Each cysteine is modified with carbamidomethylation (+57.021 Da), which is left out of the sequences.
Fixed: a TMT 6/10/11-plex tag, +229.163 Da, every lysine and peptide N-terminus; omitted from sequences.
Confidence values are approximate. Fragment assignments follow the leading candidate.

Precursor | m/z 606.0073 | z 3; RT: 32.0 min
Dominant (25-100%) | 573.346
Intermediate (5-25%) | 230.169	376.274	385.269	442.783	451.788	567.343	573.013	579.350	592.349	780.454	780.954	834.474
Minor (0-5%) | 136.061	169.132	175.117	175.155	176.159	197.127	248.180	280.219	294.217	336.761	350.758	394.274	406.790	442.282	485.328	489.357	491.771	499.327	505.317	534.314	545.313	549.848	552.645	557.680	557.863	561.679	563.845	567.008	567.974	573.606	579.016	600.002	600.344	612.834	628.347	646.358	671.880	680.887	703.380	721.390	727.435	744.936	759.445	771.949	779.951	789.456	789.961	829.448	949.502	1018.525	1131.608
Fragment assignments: [(376.27, "y1 +K"), (505.32, "y2 +E"), (592.35, "y3 +S"), (721.39, "y4 +E"), (834.47, "y5 +I"), (949.50, "y6 +D"), (294.22, "b1++ +K"), (350.76, "b2++ +I"), (491.77, "b4++ +S(ph)D"), (612.83, "b6++ +IE"), (703.38, "y4-H2O"), (1018.53, "y7-H3PO4"), (1131.61, "y8-H3PO4"), (385.27, "b3-H3PO4++"), (442.78, "b4-H3PO4++"), (499.33, "b5-H3PO4++"), (563.85, "b6-H3PO4++"), (671.88, "b8-H3PO4++"), (573.35, "precursor-H3PO4+++"), (600.00, "precursor-H2O+++"), (230.17, "whole tag")]
Top candidate: KIS(ph)DIESEK (0.99)
PTMs: phosphorylation on S3
Chemical formula: C68[13C]12H138N14[15N]3O27P
Theoretical neutral mass: 1814.9999 Da
Precursor error: +0.1 ppm
Share of listed intensity explained: 57%
Bonds covered: 8 of 8
Organism: Clostridium acetobutylicum

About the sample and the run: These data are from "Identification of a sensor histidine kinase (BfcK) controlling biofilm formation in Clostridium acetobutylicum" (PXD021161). Organism: Clostridium acetobutylicum. Phosphoproteomic comparison of Clostridium acetobutylicum strains, including a histidine kinase (bfcK) disruptant that loses biofilm formation, grown in P2 medium. Cells were sampled at 12 h (exponential) and 36 h (solventogenesis) and analysed by TMT-labelled proteomics and phosphoproteomics. Cells ground in liquid nitrogen, lysed in urea, trypsin digested, TMT labelled, high-pH reverse-phase fractionation, IMAC phosphopeptide enrichment, LC-MS/MS on Q Exactive. Experimental condition: medium: P2 fermentation medium. Enzymatic digestion was performed using trypsin. Which instrument and fragmentation? Q Exactive and HCD.